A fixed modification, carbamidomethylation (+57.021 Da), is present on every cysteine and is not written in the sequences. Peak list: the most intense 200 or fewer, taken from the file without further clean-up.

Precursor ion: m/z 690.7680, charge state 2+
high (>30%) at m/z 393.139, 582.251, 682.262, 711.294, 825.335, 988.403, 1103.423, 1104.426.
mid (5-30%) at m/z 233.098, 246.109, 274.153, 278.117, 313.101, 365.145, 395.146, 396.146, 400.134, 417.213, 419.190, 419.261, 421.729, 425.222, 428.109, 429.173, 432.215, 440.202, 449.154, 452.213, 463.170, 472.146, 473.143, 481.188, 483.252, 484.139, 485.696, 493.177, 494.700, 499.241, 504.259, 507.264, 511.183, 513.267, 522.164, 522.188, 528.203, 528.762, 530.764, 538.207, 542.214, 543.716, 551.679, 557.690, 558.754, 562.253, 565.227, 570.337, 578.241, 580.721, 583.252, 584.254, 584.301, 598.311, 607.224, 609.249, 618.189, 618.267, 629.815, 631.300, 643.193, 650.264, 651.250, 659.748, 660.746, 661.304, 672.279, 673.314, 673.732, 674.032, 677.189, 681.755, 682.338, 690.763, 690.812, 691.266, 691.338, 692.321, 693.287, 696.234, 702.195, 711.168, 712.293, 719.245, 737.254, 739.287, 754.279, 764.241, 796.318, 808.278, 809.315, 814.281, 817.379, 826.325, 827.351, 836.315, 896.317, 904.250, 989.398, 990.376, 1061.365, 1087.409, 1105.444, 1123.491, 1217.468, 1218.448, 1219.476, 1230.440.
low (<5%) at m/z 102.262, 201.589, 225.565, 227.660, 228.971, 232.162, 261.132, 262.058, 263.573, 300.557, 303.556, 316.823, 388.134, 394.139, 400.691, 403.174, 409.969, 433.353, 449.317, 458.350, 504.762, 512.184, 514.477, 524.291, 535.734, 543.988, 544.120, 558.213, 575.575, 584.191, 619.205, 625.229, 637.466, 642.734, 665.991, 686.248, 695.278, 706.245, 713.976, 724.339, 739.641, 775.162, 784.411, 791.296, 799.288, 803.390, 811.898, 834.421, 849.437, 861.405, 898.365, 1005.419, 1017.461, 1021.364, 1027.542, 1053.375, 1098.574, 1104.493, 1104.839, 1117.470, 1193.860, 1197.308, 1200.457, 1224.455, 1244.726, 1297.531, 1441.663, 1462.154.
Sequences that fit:
1. YNDYNEYEDR	0.99
Modified residues: none
Calculated monoisotopic mass: 1379.5266 Da
Error: -3.7 ppm
Intensity explained: 39%
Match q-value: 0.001
Protein match: Beta-xylanase (Cthe_1838, A3DGI0)
Protein positions: 405-414
Precursor neutral mass: 1379.521 Da
Residues whose order the peaks leave open: E8-R10
Ions assigned: 419.190: y3, 582.251: y4, 711.294: y5, 825.335: y6, 988.403: y7, 494.700: y7++, 1103.423: y8, 1217.468: y9, 609.249: y9++, 278.117: b2, 393.139: b3, 799.288: b6, 565.227: y4-NH3, 693.287: y5-H2O, 485.696: y7-H2O++, 1200.457: y9-NH3, 365.145: a3, 681.755: p-H2O++, 682.262: p-NH3++, 394.139: b3 M+1, 583.252: y4 M+1, 584.254: y4 M+2, 712.293: y5 M+1, 989.398: y7 M+1, 1104.426: y8 M+1

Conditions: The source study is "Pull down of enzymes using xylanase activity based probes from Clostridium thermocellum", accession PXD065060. The origin of the sample is Acetivibrio thermocellus DSM 2360. Sample conditions: strain: DSM 2360; material: secretome; medium: MTC medium with cellobiose. The enzyme used for digestion was trypsin. Data were collected on timsTOF HT.